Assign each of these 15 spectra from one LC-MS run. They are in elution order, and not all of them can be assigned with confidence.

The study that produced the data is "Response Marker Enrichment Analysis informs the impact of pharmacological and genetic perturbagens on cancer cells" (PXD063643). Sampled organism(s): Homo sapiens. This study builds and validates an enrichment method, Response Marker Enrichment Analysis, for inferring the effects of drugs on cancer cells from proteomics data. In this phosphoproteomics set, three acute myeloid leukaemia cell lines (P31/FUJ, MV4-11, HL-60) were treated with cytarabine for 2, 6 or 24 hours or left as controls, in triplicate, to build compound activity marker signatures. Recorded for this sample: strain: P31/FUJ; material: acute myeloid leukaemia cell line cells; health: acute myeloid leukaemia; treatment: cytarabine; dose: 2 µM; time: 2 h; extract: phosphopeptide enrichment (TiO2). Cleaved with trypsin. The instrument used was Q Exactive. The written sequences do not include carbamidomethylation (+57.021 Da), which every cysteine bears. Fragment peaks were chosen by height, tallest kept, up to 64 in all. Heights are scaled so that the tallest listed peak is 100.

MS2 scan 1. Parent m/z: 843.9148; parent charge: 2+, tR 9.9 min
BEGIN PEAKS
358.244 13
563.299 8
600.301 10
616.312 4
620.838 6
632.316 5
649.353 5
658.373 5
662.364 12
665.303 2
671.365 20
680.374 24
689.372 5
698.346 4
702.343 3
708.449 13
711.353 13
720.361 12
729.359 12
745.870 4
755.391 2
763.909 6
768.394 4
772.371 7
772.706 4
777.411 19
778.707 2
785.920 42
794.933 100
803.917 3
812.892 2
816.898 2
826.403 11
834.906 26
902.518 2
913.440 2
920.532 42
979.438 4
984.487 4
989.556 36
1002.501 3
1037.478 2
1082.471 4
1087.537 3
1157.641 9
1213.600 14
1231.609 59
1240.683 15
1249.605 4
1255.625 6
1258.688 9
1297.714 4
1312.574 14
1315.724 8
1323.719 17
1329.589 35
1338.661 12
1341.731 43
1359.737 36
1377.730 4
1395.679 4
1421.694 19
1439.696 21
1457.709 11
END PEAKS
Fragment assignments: 600.301 = y6 | 1329.589 = y12 | 665.303 = y12²⁺ | 358.244 = b3 +KTK | 708.449 = b6 +PPR | 920.532 = b8 +PD | 1087.537 = b9 +S[Phospho] | 1255.625 = b11 +PA | 1457.709 = b13 +TT | 729.359 = b13²⁺ | 1231.609 = y12-H3PO4 | 1312.574 = y12-NH3 | 616.312 = y12-H3PO4²⁺ | 902.518 = b8-H2O | 989.556 = b9-H3PO4 | 1157.641 = b11-H3PO4 | 1258.688 = b12-H3PO4 | 1338.661 = b12-H2O | 1359.737 = b13-H3PO4 | 1439.696 = b13-H2O | 680.374 = b13-H3PO4²⁺ | 720.361 = b13-H2O²⁺ | 794.933 = precursor-H3PO4²⁺ | 834.906 = precursor-H2O²⁺ | 563.299 = int(PPRPD)
Ranking:
  KTKPPRPDS[Phospho]PATTPN, probability 99%
Theoretical neutral mass: 1685.8138 Da | Protein match: ETS-related transcription factor Elf-1 (ELF1, P32519) | Order not fixed by the main ion series: K1-K3, P4-R6, P7-D8, P10-A11, P14-N15

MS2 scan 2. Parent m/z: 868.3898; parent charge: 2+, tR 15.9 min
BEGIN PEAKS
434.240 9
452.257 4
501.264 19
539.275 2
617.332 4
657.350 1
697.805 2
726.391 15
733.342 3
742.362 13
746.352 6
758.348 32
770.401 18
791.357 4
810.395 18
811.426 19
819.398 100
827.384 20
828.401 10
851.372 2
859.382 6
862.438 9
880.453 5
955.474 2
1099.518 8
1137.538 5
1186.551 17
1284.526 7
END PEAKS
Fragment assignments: 501.264 = y4 | 758.348 = y6 +PC | 1284.526 = y11 | 791.357 = y14²⁺ +PSL | 452.257 = b5 | 539.275 = b6 +S | 811.426 = b9 +GSK | 827.384 = y7-H3PO4 | 955.474 = y8-H3PO4 | 1099.518 = y10-H3PO4 | 1186.551 = y11-H3PO4 | 742.362 = y14-H3PO4²⁺ | 434.240 = b5-H2O | 880.453 = b10-H3PO4 | 1137.538 = b12-H3PO4 | 746.352 = b15-H3PO4²⁺ | 819.398 = precursor-H3PO4²⁺ | 859.382 = precursor-H2O²⁺
Ranking:
  PGPSLSGSKS[Phospho]PCPQEK, probability 95%
Theoretical neutral mass: 1734.7648 Da | Protein match: Serine/arginine repetitive matrix protein 2 (SRRM2, Q9UQ35) | Order not fixed by the main ion series: P1-G2, P3-L5, G7-K9, P11-C12, P13-K16

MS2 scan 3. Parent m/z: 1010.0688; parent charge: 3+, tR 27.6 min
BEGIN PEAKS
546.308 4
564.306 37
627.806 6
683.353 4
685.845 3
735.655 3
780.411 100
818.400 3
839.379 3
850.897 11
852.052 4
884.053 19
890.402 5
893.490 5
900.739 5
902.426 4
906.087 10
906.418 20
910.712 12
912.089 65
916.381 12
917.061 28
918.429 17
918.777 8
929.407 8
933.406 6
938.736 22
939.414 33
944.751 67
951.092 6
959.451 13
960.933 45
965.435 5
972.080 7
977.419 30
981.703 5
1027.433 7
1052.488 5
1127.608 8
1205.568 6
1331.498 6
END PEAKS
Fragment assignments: 546.308 = y5 | 683.353 = y6 +H | 780.411 = y7 +P | 893.490 = y8 +L | 1127.608 = y10 +PH | 564.306 = y10²⁺ | 685.845 = y12²⁺ +NE | 906.418 = y16-H3PO4²⁺ | 977.419 = precursor-H3PO4³⁺
Ranking:
  LS[Phospho]PERSSDS[Phospho]ES[Phospho]NENEPHLPHGVSQR, probability 15%
  LS[Phospho]PERSS[Phospho]DSES[Phospho]NENEPHLPHGVSQR, probability 15%
  LS[Phospho]PERSS[Phospho]DS[Phospho]ESNENEPHLPHGVSQR, probability 10%
  LS[Phospho]PERS[Phospho]SDS[Phospho]ESNENEPHLPHGVSQR, probability 10%
Too few site-determining ions to place the modification firmly.

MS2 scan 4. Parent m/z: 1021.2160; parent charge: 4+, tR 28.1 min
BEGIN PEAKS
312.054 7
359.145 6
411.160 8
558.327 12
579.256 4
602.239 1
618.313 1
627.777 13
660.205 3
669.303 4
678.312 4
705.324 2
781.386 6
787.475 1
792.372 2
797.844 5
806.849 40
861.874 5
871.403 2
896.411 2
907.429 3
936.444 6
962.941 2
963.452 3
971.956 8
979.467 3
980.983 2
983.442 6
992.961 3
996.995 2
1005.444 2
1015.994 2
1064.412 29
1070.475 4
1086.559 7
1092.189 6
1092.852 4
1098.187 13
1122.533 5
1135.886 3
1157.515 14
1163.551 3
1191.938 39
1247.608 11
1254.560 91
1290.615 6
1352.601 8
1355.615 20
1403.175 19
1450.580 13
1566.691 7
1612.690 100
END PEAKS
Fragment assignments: 907.429 = y14²⁺ | 971.956 = y15²⁺ +E | 1612.690 = b13 | 962.941 = y15-H2O²⁺ | 963.452 = y15-NH3²⁺
Ranking:
  INDYDNQCDVVYISQPITECHFENQKSILSS[Phospho]RK isolated at M+1, probability 10%
  INDYDNQCDVVYISQPITECHFENQKSILS[Phospho]SRK isolated at M+1, probability 10%
  INDYDNQCDVVYISQPITECHFENQKS[Phospho]ILSSRK isolated at M+1, probability 10%
Too few site-determining ions to place the modification firmly.

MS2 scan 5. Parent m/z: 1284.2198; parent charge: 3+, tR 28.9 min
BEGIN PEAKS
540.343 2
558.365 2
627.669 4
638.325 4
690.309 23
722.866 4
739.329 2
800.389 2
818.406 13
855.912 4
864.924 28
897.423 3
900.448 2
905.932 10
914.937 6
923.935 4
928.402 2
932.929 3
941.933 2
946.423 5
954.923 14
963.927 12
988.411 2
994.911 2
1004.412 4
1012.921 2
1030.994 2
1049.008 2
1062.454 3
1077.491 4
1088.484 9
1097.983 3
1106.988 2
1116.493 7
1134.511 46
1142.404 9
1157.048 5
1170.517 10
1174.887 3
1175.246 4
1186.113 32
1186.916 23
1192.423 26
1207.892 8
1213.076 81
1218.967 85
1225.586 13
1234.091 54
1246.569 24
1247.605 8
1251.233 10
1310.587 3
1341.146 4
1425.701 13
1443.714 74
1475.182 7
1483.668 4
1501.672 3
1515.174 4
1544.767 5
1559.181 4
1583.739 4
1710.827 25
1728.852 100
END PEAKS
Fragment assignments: 690.309 = y6 | 818.406 = y7 +K | 1077.491 = y10 +GSD | 1134.511 = y11 +G | 1247.605 = y12 +I | 1443.714 = y14 +PV | 1544.767 = y15 +T | 1728.852 = y17 +PS | 864.924 = y17²⁺ | 900.448 = y18²⁺ +A | 1157.048 = y24²⁺ | 1234.091 = y26²⁺ +PG | 558.365 = b5 | 800.389 = y7-H2O | 1116.493 = y11-H2O | 1425.701 = y14-H2O | 1710.827 = y17-H2O | 855.912 = y17-H2O²⁺ | 1225.586 = y26-NH3²⁺ | 540.343 = b5-H2O | 1012.921 = b20-H3PO4²⁺
Ranking:
  KTSIKS[Phospho]HMS[Phospho]GS[Phospho]PGPGGSNTAPSTPVIGGSDKPGMEEK, probability 25%
  KTS[Phospho]IKS[Phospho]HMSGS[Phospho]PGPGGSNTAPSTPVIGGSDKPGMEEK, probability 20%
  KTS[Phospho]IKSHMS[Phospho]GS[Phospho]PGPGGSNTAPSTPVIGGSDKPGMEEK, probability 15%
  KT[Phospho]SIKS[Phospho]HMSGS[Phospho]PGPGGSNTAPSTPVIGGSDKPGMEEK, probability 10%
Too few site-determining ions to place the modification firmly.

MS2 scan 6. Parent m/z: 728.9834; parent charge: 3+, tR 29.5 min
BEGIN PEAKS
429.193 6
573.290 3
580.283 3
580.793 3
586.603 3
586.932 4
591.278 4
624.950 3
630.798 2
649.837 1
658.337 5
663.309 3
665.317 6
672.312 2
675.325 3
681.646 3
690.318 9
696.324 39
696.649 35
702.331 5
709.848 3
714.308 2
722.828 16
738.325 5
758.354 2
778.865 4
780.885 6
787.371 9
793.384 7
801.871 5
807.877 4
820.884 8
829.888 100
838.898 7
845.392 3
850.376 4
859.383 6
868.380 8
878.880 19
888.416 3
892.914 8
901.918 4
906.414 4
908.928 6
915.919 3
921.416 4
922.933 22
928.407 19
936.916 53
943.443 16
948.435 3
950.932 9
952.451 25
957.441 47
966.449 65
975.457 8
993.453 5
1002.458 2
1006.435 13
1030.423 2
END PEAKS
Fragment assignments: 429.193 = y3 +WSH | 738.325 = y6 +PPD | 906.414 = y8 +PA | 580.283 = y10²⁺ +PR | 658.337 = y11²⁺ +R | 787.371 = y13²⁺ +EE | 928.407 = y15²⁺ +S[Phospho]D | 878.880 = b15²⁺ | 888.416 = y8-H2O | 778.865 = y13-NH3²⁺ | 936.916 = y16-H3PO4²⁺ | 993.453 = y17-H3PO4²⁺ | 591.278 = b10-H3PO4²⁺ | 675.325 = b12-H3PO4²⁺ | 829.888 = b15-H3PO4²⁺ | 922.933 = b16-H3PO4²⁺ | 966.449 = b17-H3PO4²⁺ | 1006.435 = b17-H2O²⁺ | 696.324 = precursor-H3PO4³⁺
Ranking:
  TLDS[Phospho]DEERPRPAPPDWSH, probability 95%
Theoretical neutral mass: 2183.9273 Da | Protein match: HIRA-interacting protein 3 (HIRIP3, Q9BW71) | Order not fixed by the main ion series: T1-D3, S4-D5, P9-R10, P11-A12, P13-D15, W16-H18

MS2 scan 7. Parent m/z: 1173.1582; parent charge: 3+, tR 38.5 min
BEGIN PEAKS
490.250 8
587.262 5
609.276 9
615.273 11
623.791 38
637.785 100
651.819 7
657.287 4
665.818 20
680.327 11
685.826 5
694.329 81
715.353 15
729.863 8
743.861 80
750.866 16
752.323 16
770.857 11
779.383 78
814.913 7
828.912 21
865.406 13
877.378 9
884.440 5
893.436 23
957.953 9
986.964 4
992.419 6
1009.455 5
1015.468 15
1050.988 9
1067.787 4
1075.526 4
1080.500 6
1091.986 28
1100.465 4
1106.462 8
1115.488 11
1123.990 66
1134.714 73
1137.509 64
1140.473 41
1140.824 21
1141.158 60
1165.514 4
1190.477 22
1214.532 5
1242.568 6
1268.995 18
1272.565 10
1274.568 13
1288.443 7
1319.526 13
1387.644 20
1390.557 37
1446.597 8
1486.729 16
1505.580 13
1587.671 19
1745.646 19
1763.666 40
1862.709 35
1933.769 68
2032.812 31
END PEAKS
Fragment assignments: 715.353 = b7 | 1274.568 = b13 | 1387.644 = b14 +L
Ranking:
  VIDVACGSGDAQTLAVT[Phospho]ENGQVWS[Phospho]WGDGDYGK isolated at M+2, probability 30%
  VIDVACGSGDAQTLAVTENGQVWS[Phospho]WGDGDY[Phospho]GK isolated at M+2, probability 15%
  VIDVACGSGDAQTLAVT[Phospho]EN[Deamidated]GQVWS[Phospho]WGDGDYGK isolated at M+1, probability 10%

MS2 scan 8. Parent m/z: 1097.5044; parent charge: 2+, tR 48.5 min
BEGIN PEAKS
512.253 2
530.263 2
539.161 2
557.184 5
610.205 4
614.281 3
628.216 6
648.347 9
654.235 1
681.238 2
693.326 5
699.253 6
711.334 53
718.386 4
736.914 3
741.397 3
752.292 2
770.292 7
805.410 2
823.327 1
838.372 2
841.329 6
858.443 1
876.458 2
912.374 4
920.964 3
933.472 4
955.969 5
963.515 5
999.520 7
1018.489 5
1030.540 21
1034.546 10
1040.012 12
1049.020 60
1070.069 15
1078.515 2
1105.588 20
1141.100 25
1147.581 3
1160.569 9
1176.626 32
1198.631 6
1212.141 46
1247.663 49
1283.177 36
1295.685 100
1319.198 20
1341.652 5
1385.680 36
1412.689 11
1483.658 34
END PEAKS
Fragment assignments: 614.281 = y5 | 711.334 = y6 +P | 718.386 = b7 | 805.410 = b8 +S | 876.458 = b9 +A | 933.472 = b10 +G | 1483.658 = b15 | 693.326 = y6-H2O | 858.443 = b9-H2O | 1160.569 = b13-H3PO4 | 1385.680 = b15-H3PO4 | 530.263 = int(PPSFT)
Ranking:
  LGHPEALSAGTGS[Phospho]PQPPSFTY, probability 85%
Theoretical neutral mass: 2192.9780 Da | Protein match: Zyxin (ZYX, Q15942) | Order not fixed by the main ion series: L1-L7, T11-Q15, P17-Y21

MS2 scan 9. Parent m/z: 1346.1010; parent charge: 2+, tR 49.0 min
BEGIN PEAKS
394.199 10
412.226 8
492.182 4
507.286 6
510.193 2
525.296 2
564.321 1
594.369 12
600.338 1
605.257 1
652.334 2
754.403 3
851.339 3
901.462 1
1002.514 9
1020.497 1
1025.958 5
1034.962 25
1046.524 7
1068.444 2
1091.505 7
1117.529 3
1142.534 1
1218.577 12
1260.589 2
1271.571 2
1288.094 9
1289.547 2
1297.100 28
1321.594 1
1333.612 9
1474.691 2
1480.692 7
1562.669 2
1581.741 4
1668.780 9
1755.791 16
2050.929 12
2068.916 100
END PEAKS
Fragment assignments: 594.369 = y5 | 754.403 = y6 +C | 901.462 = y7 +F | 1002.514 = y8 +T | 1117.529 = y9 +D | 1218.577 = y10 +T | 1333.612 = y11 +D | 1480.692 = y12 +F | 1581.741 = y13 +T | 1755.791 = y15 +SS | 2068.916 = y18 +PTD | 1034.962 = y18²⁺ | 1091.505 = y19²⁺ +L | 510.193 = b4 | 1025.958 = y18-H2O²⁺ | 492.182 = b4-H2O | 525.296 = b5-H3PO4 | 1297.100 = precursor-H3PO4²⁺
Ranking:
  S[Phospho]LQTLPTDSSTFDTDTFCPPRPK, probability 90%
  SLQT[Phospho]LPTDSSTFDTDTFCPPRPK, probability 10%
Too few site-determining ions to place the modification firmly.
Theoretical neutral mass: 2690.1935 Da | Protein match: Mitochondrial dynamics protein MIEF1 (MIEF1, Q9NQG6) | Order not fixed by the main ion series: S1-T4, P6-D8, P19-K23

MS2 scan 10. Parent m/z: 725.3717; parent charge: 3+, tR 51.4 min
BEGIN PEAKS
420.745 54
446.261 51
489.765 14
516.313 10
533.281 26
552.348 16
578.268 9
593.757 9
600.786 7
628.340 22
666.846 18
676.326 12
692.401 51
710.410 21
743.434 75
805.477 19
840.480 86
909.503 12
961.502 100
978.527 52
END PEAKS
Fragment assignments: 446.261 = y4 | 743.434 = y7 +PLS | 840.480 = y8 +P | 420.745 = y8²⁺ | 552.348 = b5 | 710.410 = b7 +GT | 909.503 = y9-H3PO4 | 692.401 = b7-H2O | 805.477 = b8-H2O
Ranking:
  PLVLEGTIEQSS[Phospho]PPLSPTTK, probability 75%
  PLVLEGTIEQS[Phospho]SPPLSPTTK, probability 10%
Too few site-determining ions to place the modification firmly.
Protein match: Lymphocyte-specific protein 1 (LSP1, P33241)

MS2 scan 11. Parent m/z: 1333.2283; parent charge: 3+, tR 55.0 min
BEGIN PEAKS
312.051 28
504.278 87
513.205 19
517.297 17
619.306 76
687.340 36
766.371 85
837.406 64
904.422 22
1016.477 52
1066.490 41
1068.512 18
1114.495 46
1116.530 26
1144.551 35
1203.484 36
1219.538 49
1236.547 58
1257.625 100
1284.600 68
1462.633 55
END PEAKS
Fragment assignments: 504.278 = y4 | 619.306 = y5 +D | 766.371 = y6 +F | 837.406 = y7 +A | 1066.490 = y9 +ND | 687.340 = b7 | 1016.477 = b10 +TDL | 1144.551 = b12 +GA | 1257.625 = b13 +L | 1236.547 = y11-H3PO4
Ranking:
  KLSGEGDTDLGALSNDGSDDGPSVMDETS[Phospho]NDAFDSLER isolated at M+1, probability 70%
  KLSGEGDTDLGALSNDGSDDGPSVMDET[Phospho]SNDAFDSLER isolated at M+1, probability 15%
Too few site-determining ions to place the modification firmly.
Protein match: Zinc finger protein 609 (ZNF609, O15014)

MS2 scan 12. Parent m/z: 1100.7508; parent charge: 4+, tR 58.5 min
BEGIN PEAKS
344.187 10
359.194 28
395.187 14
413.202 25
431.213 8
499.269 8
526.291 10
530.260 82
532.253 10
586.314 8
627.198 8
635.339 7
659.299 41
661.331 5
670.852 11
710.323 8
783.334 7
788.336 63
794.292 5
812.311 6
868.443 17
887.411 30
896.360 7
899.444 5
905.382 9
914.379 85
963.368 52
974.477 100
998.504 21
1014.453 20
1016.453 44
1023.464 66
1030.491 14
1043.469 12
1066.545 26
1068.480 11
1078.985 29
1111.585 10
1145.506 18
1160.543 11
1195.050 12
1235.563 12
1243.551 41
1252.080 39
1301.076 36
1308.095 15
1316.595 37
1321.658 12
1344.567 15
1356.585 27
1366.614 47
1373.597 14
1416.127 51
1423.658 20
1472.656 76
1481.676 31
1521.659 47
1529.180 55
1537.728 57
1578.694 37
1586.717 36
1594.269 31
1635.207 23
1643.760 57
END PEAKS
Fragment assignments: 710.323 = y12²⁺ | 1023.464 = y18²⁺ | 1521.659 = y26²⁺ | 344.187 = b3 +IET | 431.213 = b4 +S | 499.269 = y5-H3PO4 | 1321.658 = y12-H3PO4 | 661.331 = y12-H3PO4²⁺ | 868.443 = y16-H3PO4²⁺ | 974.477 = y18-H3PO4²⁺ | 1014.453 = y18-H2O²⁺ | 1078.985 = y19-NH3²⁺ | 1243.551 = y22-H3PO4²⁺ | 1301.076 = y23-H3PO4²⁺ | 1416.127 = y25-H3PO4²⁺ | 1472.656 = y26-H3PO4²⁺ | 1586.717 = y28-H3PO4²⁺ | 413.202 = b4-H2O | 526.291 = b5-H2O | 899.444 = b9-H2O | 998.504 = b10-H2O | 1111.585 = b11-H2O | 359.194 = int(TSIG)
Ranking:
  IETSIGQSTVIIDLTEDS[Phospho]NEQPDSLVDHNKLNSEAS[Phospho]PSR isolated at M+1, probability 65%
  IETSIGQSTVIIDLTEDS[Phospho]NEQPDSLVDHNKLNSEASPS[Phospho]R isolated at M+1, probability 15%
  IETSIGQSTVIIDLTEDS[Phospho]NEQPDSLVDHNKLNS[Phospho]EASPSR isolated at M+1, probability 5%
Too few site-determining ions to place the modification firmly.
Protein match: Chromatin assembly factor 1 subunit A (CHAF1A, Q13111)

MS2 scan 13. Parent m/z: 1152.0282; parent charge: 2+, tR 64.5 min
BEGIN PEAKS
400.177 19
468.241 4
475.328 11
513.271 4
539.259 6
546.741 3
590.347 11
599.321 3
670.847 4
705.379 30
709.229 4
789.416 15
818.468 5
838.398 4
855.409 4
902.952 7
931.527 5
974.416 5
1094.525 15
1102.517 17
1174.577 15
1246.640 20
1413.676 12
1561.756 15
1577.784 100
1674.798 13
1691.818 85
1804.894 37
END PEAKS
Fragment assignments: 475.328 = y4 | 590.347 = y5 +D | 705.379 = y6 +D | 818.468 = y7 +I | 1246.640 = y11 | 400.177 = b4 | 513.271 = b5 +L | 1577.784 = y14-H3PO4 | 1691.818 = y15-H3PO4 | 1804.894 = y16-H3PO4 | 902.952 = y16-H3PO4²⁺
Ranking:
  GDQVLNFS[Phospho]DAEDLIDDSKLK isolated at M+1, probability 90%
Theoretical neutral mass: 2301.0414 Da | Protein match: Microspherule protein 1 (MCRS1, Q96EZ8) | Order not fixed by the main ion series: G1-V4, N6-D9, A10-L13, S17-K20

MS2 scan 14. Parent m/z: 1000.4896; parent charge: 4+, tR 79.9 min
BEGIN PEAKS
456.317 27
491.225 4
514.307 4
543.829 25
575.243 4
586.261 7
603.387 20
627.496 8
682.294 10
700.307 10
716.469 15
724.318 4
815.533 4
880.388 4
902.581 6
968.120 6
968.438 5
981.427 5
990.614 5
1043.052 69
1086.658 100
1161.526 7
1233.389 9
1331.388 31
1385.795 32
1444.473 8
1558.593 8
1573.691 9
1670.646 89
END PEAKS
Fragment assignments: 456.317 = y4 | 603.387 = y5 +F | 716.469 = y6 +I | 815.533 = y7 +V | 902.581 = y8 +S | 1086.658 = y10 +PS | 543.829 = y10²⁺ | 1385.795 = y13 +PTT | 1670.646 = b14 | 491.225 = int(LLPS[Phospho])
Ranking:
  ILLPS[Phospho]FQDSEDDDDILPNM[Oxidation]DKNPTTPSSVIFPLVK isolated at M+2, probability 25%
  ILLPSFQDS[Phospho]EDDDDILPNM[Oxidation]DKNPTTPSSVIFPLVK isolated at M+2, probability 25%
Too few site-determining ions to place the modification firmly.

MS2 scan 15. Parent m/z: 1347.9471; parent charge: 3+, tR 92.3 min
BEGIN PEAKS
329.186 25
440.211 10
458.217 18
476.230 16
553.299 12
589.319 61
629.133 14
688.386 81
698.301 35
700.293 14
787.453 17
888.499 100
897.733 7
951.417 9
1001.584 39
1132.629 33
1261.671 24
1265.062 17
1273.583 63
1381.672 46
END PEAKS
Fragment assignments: 476.230 = y4 | 589.319 = y5 +L | 688.386 = y6 +V | 787.453 = y7 +V | 888.499 = y8 +T | 1001.584 = y9 +I | 1132.629 = y10 +M | 1261.671 = y11 +E | 329.186 = b3 +LNT | 1381.672 = b12 | 458.217 = y4-H2O | 553.299 = b5-H2O | 698.301 = int(PLEDQD)
Ranking:
  LNTLEPLEDQDLPM[Oxidation]NELDES[Phospho]EEEEMITVVLEEAK isolated at M+1, probability 75%
  LNT[Phospho]LEPLEDQDLPM[Oxidation]NELDESEEEEMITVVLEEAK isolated at M+1, probability 5%
  LNTLEPLEDQDLPM[Oxidation]N[Deamidated]ELDES[Phospho]EEEEMITVVLEEAK, probability 5%
Protein match: Protein LTV1 homolog (LTV1, Q96GA3)